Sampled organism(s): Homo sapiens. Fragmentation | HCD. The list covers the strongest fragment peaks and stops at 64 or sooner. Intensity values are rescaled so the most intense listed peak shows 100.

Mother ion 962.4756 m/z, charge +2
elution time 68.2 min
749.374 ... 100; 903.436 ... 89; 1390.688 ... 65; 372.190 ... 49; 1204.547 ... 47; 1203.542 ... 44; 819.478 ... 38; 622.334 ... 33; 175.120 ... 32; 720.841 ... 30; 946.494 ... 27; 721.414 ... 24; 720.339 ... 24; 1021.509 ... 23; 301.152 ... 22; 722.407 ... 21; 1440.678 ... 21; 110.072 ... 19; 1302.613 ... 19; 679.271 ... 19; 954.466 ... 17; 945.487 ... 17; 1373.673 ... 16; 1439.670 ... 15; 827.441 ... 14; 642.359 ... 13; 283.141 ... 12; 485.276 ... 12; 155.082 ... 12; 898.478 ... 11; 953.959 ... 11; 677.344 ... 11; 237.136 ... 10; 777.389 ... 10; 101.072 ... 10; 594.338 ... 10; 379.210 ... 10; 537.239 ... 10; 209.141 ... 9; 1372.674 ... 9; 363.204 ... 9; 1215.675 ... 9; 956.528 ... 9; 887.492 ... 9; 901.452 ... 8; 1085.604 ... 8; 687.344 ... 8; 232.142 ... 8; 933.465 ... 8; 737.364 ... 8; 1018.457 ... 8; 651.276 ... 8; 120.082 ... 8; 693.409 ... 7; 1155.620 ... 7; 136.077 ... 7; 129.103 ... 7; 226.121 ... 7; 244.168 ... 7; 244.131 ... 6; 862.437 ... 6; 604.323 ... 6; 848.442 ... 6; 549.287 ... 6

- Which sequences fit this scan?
  ATQAIHVGQDPEQWTSR
Reliability: firm, 99%

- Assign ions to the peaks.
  [(101.072, "immonium Q"), (110.072, "immonium H"), (155.082, "b2-H2O"), (175.120, "y1"), (283.141, "b3-H2O"), (301.152, "b3"), (363.204, "y3"), (372.190, "b4"), (485.276, "b5"), (549.287, "y4"), (594.338, "a6"), (604.323, "b6-H2O"), (622.334, "b6"), (677.344, "y5"), (720.339, "y12 2+"), (720.841, "y12 2+ isotope"), (903.436, "y7"), (953.959, "prec-NH3 2+"), (954.466, "prec-NH3 2+ isotope"), (1018.457, "y8"), (1021.509, "b10"), (1203.542, "y10"), (1204.547, "y10 isotope"), (1302.613, "y11"), (1439.670, "y12"), (1440.678, "y12 isotope")]

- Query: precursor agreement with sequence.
  Taking 962.4690 as the calculated m/z, the error equals +6.8 ppm.

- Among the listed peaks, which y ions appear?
  y1, y3, y4, y5, y7, y8, y10, y11 and y12.

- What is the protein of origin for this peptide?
  Cystathionine gamma-lyase (CTH, P32929), residues 19 to 35.

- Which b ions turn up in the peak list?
  b3, b4, b5, b6 and b10.